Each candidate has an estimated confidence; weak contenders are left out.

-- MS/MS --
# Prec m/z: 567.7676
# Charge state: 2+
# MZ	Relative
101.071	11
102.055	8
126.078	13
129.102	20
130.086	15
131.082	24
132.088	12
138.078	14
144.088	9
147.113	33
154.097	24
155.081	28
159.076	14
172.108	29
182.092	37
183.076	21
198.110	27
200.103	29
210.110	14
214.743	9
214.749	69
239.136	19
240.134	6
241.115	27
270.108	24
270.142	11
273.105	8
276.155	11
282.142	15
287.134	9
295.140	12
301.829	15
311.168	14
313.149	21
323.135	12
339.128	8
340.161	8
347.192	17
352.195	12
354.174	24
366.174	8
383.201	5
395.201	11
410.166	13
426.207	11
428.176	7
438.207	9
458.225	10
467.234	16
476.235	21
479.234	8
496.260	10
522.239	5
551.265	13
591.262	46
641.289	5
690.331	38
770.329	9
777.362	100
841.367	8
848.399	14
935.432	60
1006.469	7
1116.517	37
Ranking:
  QASASVDEAEK - firm, 99%
Elemental formula: C45H75N13O21; Calculated mass: 1133.5200 Da; Mass error: +0.5 ppm; Share of listed intensity explained: 53%; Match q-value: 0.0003; Source protein: Cyanate hydratase (cynS, Q55367); Position in protein: 45-55; Organism: Synechocystis sp.; Observed mass: 1133.521 Da; Stretches of unproven order: none
Marked peaks: y7+ 777.362, y9+ 935.432, y5+ 591.262, y6+ 690.331, b2-H2O+ 182.092, y1+ 147.113, b2+ 200.103, a2+ 172.108, b3-NH3+ 270.108, AS-CO internal 131.082, b2-NH3+ 183.076, y4+ 476.235, y1-H2O+ 129.102, y3+ 347.192, y1-NH3+ 130.086, y8+ 848.399, AS internal 159.076, y2+ 276.155, a1+ 101.071, y4-H2O+ 458.225, b3+ 287.134, b8-H2O+ 770.329, b9-H2O+ 841.367, imm(E) 102.055, b4-H2O+ 340.161, y10+ 1006.469, b5-NH3+ 428.176, b7-H2O+ 641.289

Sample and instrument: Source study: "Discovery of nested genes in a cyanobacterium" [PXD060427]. The origin of the sample is Synechocystis sp. PCC 6803. The peptides come from proteins digested with trypsin. The peptides were measured on Q Exactive HF. Processing: isotope clusters collapsed and converted to charge 1; other peaks left as measured.